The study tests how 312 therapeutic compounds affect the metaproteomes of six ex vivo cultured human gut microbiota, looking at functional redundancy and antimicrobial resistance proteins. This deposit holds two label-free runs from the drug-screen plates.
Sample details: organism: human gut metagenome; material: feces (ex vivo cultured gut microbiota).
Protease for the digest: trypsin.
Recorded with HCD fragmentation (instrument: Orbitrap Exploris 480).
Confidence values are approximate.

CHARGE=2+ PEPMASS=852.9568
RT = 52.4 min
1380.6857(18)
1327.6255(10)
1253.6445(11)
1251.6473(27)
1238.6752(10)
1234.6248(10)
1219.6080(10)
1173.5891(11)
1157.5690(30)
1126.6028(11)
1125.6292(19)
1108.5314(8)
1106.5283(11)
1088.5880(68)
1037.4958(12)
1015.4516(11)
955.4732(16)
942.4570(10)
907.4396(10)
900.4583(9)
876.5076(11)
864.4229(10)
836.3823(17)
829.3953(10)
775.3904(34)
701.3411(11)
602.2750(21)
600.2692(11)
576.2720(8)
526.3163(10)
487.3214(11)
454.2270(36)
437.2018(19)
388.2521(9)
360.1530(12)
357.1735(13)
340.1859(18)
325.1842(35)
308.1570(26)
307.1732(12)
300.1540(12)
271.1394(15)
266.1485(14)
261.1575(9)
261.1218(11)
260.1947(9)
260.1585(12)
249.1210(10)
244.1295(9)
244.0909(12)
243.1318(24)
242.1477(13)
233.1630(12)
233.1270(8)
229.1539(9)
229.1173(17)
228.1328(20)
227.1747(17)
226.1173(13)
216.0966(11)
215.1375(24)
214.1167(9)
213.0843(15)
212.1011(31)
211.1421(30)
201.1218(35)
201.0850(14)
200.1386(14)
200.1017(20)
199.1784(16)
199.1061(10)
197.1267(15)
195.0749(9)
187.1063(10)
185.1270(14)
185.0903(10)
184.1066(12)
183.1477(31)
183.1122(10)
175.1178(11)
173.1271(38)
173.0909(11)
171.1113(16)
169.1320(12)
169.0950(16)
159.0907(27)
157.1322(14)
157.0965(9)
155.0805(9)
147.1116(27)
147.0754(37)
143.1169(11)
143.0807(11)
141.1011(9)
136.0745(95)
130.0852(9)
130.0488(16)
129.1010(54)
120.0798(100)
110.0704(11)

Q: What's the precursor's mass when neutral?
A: 1703.899 Da, calculated as (m/z − 1.00728) × 2.

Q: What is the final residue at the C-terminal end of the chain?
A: Lysine, K.

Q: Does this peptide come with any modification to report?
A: Negative.

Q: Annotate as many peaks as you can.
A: 147.1116 -> y1 | 260.1947 -> y2 | 388.2521 -> y3 | 487.3214 -> y4 | 876.5076 -> y7 | 1088.5880 -> y9 | 1251.6473 -> y10 | 1380.6857 -> y11 | 212.1011 -> b2 | 325.1842 -> b3 | 454.2270 -> b4 | 129.1010 -> y1-H2O | 130.0852 -> y1-NH3 | 1234.6248 -> y10-NH3 | 195.0749 -> b2-NH3 | 307.1732 -> b3-H2O | 308.1570 -> b3-NH3 | 437.2018 -> b4-NH3 | 184.1066 -> a2 | 340.1859 -> internal-PLE | 357.1735 -> internal-EVQ | 360.1530 -> internal-PDF | 602.2750 -> internal-PDFLE | 701.3411 -> internal-PDFLEV | 120.0798 -> F immonium | 136.0745 -> Y immonium

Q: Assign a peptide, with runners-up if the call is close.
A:
1) NPLEYPDFLEVQLK (0.90)

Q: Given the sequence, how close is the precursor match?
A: m/z (calc) = 852.9458; error = +12.9 ppm.

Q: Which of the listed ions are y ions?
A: y1, y2, y3, y4, y7, y9, y10 and y11.